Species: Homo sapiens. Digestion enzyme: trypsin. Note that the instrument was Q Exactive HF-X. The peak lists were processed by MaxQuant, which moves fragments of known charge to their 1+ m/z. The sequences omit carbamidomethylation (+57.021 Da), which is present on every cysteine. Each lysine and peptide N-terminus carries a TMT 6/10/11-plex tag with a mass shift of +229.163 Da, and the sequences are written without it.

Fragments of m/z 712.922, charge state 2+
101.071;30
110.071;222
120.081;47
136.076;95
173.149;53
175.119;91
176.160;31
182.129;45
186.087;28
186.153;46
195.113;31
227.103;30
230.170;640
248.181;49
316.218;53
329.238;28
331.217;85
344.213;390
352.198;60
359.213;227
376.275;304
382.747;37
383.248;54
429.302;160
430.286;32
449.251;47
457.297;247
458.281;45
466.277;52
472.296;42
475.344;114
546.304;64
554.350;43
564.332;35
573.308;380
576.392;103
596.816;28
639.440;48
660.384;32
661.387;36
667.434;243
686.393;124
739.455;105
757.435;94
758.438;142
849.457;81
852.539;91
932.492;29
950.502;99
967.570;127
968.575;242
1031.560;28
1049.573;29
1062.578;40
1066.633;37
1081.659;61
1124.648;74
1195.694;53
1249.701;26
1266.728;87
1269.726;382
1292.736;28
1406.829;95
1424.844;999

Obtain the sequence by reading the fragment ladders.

Since the precursor at m/z 712.922 has charge 2+, its neutral mass is 1423.829 Da.

Starting from water plus a proton (19.018), the y series reads from the C-terminus:
y1 376.275: +357.257 = K(+229.16)
y2 475.344: +99.069 = V
y3 576.392: +101.048 = T
y4 739.455: +163.063 = Y
y5 852.539: +113.084 = L/I
y6 967.570: +115.031 = D
y7 1066.633: +99.063 = V
The gap from the last y ion to the whole peptide (MH+) is 358.20, which corresponds to E with the terminal +229.16

In the b series, reading runs from the N-terminus and begins at a proton (1.007):
b1 359.213: +358.206 = E with the terminal +229.16
b2 458.281: +99.068 = V
b3 573.308: +115.027 = D
b4 686.393: +113.085 = L/I
b5 849.457: +163.064 = Y
b6 950.502: +101.045 = T
b7 1049.573: +99.071 = V
The gap from the last b ion to the whole peptide (MH+, less water) is 357.25, which corresponds to K(+229.16)

The match is the peptide EVDIYTVK. Its calculated mass is 1423.833 Da. Note that the steps do not separate L from I.

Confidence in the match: confident, 99%
Assignments:
136.076 immonium Y
230.170 whole tag
331.217 a1
359.213 b1
376.275 y1
430.286 a2
458.281 b2
475.344 y2
573.308 b3
576.392 y3
686.393 b4
739.455 y4
849.457 b5
852.539 y5
932.492 b6-18
950.502 b6
967.570 y6
1031.560 b7-18
1049.573 b7
1066.633 y7
1424.844 p